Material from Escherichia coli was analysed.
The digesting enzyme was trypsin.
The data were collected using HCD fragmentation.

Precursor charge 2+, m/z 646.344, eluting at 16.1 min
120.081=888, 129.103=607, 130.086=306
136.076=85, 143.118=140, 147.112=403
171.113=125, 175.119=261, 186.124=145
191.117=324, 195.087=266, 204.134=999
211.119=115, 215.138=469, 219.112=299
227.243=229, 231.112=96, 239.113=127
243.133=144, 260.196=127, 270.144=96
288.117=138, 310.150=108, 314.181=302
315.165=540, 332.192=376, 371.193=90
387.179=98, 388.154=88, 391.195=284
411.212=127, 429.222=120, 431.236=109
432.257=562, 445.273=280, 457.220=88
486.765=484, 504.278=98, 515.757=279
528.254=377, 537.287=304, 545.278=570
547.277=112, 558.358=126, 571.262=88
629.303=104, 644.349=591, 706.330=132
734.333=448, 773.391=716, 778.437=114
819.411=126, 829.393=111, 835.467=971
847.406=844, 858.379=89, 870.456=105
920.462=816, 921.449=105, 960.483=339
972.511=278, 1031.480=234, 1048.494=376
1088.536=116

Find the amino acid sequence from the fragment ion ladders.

The precursor at m/z 646.344 with charge 2+ has a neutral mass of 1290.673 Da.

y series (read from the C-terminus; start 19.018, water plus a proton):
y1 147.112: +128.094 = K
y2 204.134: +57.022 = G
y3 332.192: +128.058 = Q
y4 445.273: +113.081 = L/I
y5 558.358: +113.085 = L/I
y7 778.437: +220.079 = a gap, perhaps G + Y
y8 835.467: +57.030 = G
y9 972.511: +137.044 = H
MH+ minus the last y ion: 319.17 = a gap, perhaps R + Y

Stepping through the b ions from the N-terminus, beginning from a proton (1.007):
b2 219.112: +218.105 = a gap, perhaps A + F
b4 457.220: +238.108 = a gap, perhaps H + T
b? 571.262: +114.042 = maybe N, or G + G
b? 734.333: +163.071 = Y
b? 847.406: +113.073 = L/I
b? 960.483: +113.077 = L/I
b? 1088.536: +128.053 = Q
From the last b ion up to MH+ less water: 185.13 = a gap, perhaps G + K

Across the two ladders, b 219.112 to the complement of y 972.511: 101.07 = T
Across the two ladders, b 571.262 to the complement of y 778.437: 57.01 = G

Combined: {218.105}THGGYLLQGK. These steps give only the mass of each gap. I and L are not distinguished.

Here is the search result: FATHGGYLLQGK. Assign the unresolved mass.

FA accounts for the 218.105 gap (calc. 218.106).
Its calculated mass is 1290.672 Da, and the precursor gives 1290.673.

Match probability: 99%
Peak annotations:
y1 147.112
y2 204.134
y3 332.192
y4 445.273
y5 558.358
y7 778.437
y8 835.467
y9 972.511
y9++ 486.765
y10++ 537.287
b2 219.112
b4 457.220
b6 571.262
b7 734.333
b8 847.406
b9 960.483
b10 1088.536
y1-H2O 129.103
y1-NH3 130.086
y2-H2O 186.124
y3-H2O 314.181
y3-NH3 315.165
b8-H2O 829.393
a2 191.117
a4 429.222
a7 706.330
a8 819.411
int(HG) 195.087
int(TH-CO) 211.119
int(TH) 239.113
int(ATH) 310.150
int(GGYL) 391.195
imm. F 120.081
imm. Y 136.076